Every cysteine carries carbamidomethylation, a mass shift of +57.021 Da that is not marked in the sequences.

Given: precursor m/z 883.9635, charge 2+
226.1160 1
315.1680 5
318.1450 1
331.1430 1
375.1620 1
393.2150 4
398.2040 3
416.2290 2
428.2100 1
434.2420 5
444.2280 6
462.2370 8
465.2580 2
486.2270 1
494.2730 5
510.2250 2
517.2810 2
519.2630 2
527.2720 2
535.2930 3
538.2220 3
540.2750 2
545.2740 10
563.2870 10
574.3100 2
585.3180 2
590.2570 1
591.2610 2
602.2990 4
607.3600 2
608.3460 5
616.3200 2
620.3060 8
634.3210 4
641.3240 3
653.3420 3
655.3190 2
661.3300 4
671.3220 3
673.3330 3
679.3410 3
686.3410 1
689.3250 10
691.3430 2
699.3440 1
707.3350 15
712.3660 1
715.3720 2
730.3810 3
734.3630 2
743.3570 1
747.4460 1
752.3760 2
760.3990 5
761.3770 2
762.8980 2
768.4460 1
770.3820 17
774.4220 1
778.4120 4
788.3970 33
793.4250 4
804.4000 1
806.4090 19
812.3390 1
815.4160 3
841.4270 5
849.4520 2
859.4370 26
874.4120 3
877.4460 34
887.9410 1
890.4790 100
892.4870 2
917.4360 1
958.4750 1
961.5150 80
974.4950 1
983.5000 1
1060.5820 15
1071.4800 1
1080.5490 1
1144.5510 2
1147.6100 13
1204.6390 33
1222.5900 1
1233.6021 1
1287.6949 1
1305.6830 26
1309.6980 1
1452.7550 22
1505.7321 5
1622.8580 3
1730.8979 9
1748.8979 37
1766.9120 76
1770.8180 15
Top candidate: GSVAFTGSVAPGEITFAR
Chance of being right: 99%
Mods: none; Monoisotopic mass: 1765.8999 Da; Precursor error: +7.1 ppm; Explained intensity: 74%; Bonds covered: 11 of 17; Neutral mass: 1765.912 Da; Order taken from the database: G1-S2, V3-A4, G12-E13, T15-R18
Ions assigned: b4 315.17, a5 434.24, b5-18 444.23, b5 462.24, y4 494.27, a6 535.29, b6-18 545.27, b6 563.29, y11(2+) 574.31, b7-18 602.30, y5 607.36, b7 620.31, y13(2+) 653.34, a8 679.34, b8-18 689.33, b8 707.34, a9 778.41, b9-18 788.40, y7 793.43, b9 806.41, a10 849.45, b10-18 859.44, b10 877.45, y8 890.48, y9 961.52, b11 974.50, y10 1060.58, y11 1147.61, y12 1204.64, y13 1305.68, y14 1452.76, y16 1622.86, precursor 1766.91

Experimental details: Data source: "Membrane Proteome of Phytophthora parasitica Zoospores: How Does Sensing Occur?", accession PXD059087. Organism of origin: Phytophthora nicotianae. Sample details: material: zoospore flagella membrane fraction; time: zoospore stage; medium: V8 liquid medium, then 2% water agar for 7 days, zoospores released in water; extract: membrane-enriched (Mem-PER), SDS-PAGE gel band in-gel tryptic digest. Digestion enzyme: trypsin. MS instrument: timsTOF Pro.